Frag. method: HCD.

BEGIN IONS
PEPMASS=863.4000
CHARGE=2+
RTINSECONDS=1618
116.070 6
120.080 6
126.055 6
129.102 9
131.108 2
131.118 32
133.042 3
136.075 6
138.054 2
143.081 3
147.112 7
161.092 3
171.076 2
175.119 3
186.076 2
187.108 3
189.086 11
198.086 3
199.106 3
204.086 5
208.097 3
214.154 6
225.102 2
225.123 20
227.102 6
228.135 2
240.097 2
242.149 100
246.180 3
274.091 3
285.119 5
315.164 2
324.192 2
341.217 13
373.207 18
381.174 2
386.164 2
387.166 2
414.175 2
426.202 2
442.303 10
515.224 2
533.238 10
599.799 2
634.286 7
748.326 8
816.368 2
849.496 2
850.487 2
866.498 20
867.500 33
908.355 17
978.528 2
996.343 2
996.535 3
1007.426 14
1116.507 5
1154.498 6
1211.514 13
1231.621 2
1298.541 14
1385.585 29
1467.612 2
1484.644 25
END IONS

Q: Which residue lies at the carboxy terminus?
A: Lysine, K.

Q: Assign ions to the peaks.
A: 147.11 y_1, 373.21 y_3, 533.24 y_4, 634.29 y_5, 748.33 y_6, 908.36 y_7, 1007.43 y_8, 1154.50 y_9, 1211.51 y_10, 1298.54 y_11, 1385.59 y_12, 1484.64 y_13, 242.15 b_2, 341.22 b_3, 129.10 y_1-18, 515.22 y_4-18, 1467.61 y_13-17, 225.12 b_2-17, 324.19 b_3-17, 214.15 a_2, 187.11 int VS, 199.11 int PE-28, 227.10 int PE, 228.14 int QV, 315.16 int QVS, 120.08 immonium F, 133.04 immonium C(cam)

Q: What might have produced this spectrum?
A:
1. LQVSSGFVC[Carbamidomethyl]NTC[Carbamidomethyl]PEK (prob. 0.99)

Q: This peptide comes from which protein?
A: Low affinity immunoglobulin epsilon Fc receptor (FCER2, P06734), residues 152 to 166.

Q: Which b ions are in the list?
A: b2 and b3.